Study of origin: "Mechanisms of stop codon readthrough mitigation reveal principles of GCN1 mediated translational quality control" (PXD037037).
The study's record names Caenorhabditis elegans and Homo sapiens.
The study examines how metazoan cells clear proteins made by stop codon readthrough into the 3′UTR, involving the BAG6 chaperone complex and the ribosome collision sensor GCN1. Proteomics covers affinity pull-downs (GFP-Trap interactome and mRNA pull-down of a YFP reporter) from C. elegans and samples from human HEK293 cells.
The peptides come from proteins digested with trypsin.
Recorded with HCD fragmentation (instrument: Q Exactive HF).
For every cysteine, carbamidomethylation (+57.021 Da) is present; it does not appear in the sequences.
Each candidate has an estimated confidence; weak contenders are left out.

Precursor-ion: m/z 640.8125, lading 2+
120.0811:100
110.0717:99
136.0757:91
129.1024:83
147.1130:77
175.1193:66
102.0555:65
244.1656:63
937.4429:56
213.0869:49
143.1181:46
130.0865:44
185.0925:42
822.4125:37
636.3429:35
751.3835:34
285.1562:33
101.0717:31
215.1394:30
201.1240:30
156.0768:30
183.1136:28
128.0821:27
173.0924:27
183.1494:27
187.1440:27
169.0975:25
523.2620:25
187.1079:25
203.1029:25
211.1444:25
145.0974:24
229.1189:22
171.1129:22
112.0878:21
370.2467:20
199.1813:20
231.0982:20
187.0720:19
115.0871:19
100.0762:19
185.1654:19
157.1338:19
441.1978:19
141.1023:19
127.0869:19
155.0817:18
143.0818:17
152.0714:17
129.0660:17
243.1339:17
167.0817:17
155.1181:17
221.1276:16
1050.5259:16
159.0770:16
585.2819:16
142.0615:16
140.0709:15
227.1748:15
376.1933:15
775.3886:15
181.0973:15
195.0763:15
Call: ETIDADIFSNR [high]
Precursor error: +4.7 ppm
Explained intensity: 29%
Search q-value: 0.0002
Protein match: Decapping nuclease (eol-1, A5JYX9)
Taxon: Caenorhabditis elegans
What each peak is:
120.0811:100 (immonium F)
110.0717:99 (n/a)
136.0757:91 (n/a)
129.1024:83 (n/a)
147.1130:77 (n/a)
175.1193:66 (y1)
102.0555:65 (a1)
244.1656:63 (n/a)
937.4429:56 (y8)
213.0869:49 (b2-18)
143.1181:46 (n/a)
130.0865:44 (n/a)
185.0925:42 (n/a)
822.4125:37 (y7)
636.3429:35 (y5)
751.3835:34 (y6)
285.1562:33 (n/a)
101.0717:31 (n/a)
215.1394:30 (n/a)
201.1240:30 (n/a)
156.0768:30 (n/a)
183.1136:28 (n/a)
128.0821:27 (n/a)
173.0924:27 (n/a)
183.1494:27 (n/a)
187.1440:27 (n/a)
169.0975:25 (n/a)
523.2620:25 (y4)
187.1079:25 (n/a)
203.1029:25 (a2)
211.1444:25 (n/a)
145.0974:24 (n/a)
229.1189:22 (n/a)
171.1129:22 (n/a)
112.0878:21 (immonium R-17)
370.2467:20 (n/a)
199.1813:20 (n/a)
231.0982:20 (b2)
187.0720:19 (n/a)
115.0871:19 (n/a)
100.0762:19 (n/a)
185.1654:19 (n/a)
157.1338:19 (n/a)
441.1978:19 (b4-18)
141.1023:19 (n/a)
127.0869:19 (n/a)
155.0817:18 (n/a)
143.0818:17 (n/a)
152.0714:17 (n/a)
129.0660:17 (n/a)
243.1339:17 (n/a)
167.0817:17 (n/a)
155.1181:17 (n/a)
221.1276:16 (n/a)
1050.5259:16 (y9)
159.0770:16 (n/a)
585.2819:16 (n/a)
142.0615:16 (n/a)
140.0709:15 (n/a)
227.1748:15 (n/a)
376.1933:15 (y3)
775.3886:15 (n/a)
181.0973:15 (n/a)
195.0763:15 (n/a)